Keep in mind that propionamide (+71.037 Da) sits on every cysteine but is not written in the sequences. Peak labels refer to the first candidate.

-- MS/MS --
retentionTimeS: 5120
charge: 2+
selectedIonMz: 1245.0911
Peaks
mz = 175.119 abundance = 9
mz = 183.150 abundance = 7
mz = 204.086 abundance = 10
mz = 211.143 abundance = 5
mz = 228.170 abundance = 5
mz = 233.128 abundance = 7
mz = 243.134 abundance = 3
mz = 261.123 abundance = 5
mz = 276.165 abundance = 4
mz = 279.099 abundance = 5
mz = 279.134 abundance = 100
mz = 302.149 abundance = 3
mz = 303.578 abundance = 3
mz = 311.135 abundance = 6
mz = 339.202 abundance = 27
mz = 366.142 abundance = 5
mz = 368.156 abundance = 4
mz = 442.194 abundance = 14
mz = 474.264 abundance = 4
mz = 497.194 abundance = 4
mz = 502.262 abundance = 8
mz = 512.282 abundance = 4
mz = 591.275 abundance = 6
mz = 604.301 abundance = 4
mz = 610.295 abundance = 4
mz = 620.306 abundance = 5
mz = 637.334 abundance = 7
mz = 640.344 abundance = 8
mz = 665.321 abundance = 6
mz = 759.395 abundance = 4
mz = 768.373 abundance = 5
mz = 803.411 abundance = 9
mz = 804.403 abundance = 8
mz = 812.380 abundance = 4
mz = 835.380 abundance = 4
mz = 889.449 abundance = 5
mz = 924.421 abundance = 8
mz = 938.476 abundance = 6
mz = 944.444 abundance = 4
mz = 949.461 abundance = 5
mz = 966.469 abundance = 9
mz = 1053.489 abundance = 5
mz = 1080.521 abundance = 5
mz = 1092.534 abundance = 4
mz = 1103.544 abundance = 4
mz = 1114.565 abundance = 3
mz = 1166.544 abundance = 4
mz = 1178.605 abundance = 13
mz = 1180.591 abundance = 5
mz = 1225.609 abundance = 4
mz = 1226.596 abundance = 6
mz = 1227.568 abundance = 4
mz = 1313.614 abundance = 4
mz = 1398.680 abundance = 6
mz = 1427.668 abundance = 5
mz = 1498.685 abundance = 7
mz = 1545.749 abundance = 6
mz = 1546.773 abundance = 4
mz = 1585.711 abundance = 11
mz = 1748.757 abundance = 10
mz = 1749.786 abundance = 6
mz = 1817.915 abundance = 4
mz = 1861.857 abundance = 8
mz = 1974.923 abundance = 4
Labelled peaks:
175.119 y1 +R
591.275 y5
924.421 y7 +WF
1166.544 y9 +LE
1313.614 y10 +F
1427.668 y11 +N
1498.685 y12 +A
1585.711 y13 +S
1748.757 y14 +Y
1861.857 y15 +L
1974.923 y16 +I
311.135 b3-H2O
368.156 b4-H2O
497.194 b5-H2O
Interpretation: EAQGEILYSANFLEWFSEEAR (high, 90%)
Modifications: none | Theoretical neutral mass: 2488.1547 Da | Matched intensity: 19% | Protein match: Succinate-semialdehyde dehydrogenase (ALDH5A1, A0AAA9TXM1) | Residues: 143-163 | Species: Bos taurus

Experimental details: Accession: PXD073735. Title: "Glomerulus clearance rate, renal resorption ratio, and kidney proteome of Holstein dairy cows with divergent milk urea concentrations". The origin of the sample is Bos taurus. Sample conditions: strain: German Holstein; material: kidney cortex and medulla; medium: total mixed ration, 15% crude protein. Protease used: trypsin. Which instrument? Q Exactive HF.